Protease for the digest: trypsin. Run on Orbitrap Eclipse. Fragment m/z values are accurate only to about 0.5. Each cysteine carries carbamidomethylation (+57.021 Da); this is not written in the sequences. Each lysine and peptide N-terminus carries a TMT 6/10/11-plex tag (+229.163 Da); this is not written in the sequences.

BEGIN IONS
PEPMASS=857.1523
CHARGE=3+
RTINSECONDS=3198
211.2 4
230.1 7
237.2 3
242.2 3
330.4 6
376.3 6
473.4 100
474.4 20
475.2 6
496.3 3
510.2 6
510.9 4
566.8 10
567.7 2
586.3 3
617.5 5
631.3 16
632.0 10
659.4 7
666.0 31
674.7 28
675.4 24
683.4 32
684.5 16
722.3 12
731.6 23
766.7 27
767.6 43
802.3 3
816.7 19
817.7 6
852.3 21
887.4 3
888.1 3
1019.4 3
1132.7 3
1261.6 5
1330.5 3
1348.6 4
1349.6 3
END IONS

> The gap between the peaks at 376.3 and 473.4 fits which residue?
Observed difference: 97.1. Matching residue: proline (P). Residue mass: 97.1.

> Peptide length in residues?
Residues: 20.

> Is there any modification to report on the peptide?
No, none to report.

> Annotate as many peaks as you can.
  237.2 y2++
  330.4 b4++
  376.3 y1
  473.4 y2
  474.4 y2 13C
  510.2 b7++
  566.8 b8++
  631.3 b9++
  659.4 b4
  666.0 b10-H2O++
  674.7 b10++
  683.4 y4
  684.5 y4 13C
  722.3 b11-H2O++
  731.6 b11++
  766.7 b12++
  816.7 b13++
  852.3 b14++
  887.4 b15++
  1019.4 b7
  1132.7 b8
  1261.6 b9
  1348.6 b10
  1349.6 b10 13C

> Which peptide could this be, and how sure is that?
RGTDECAIESIAVAAIPIPK [0.99]

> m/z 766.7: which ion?
That peak, m/z 766.7, is b12++: the first 12 residues (RGTDECAIESIA), charge 2+.

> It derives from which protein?
Dipeptidyl peptidase 1 (Ctsc, P97821), residues 442 to 461.

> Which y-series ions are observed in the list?
y1, y2 and y4.

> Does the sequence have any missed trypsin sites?
1: after R1.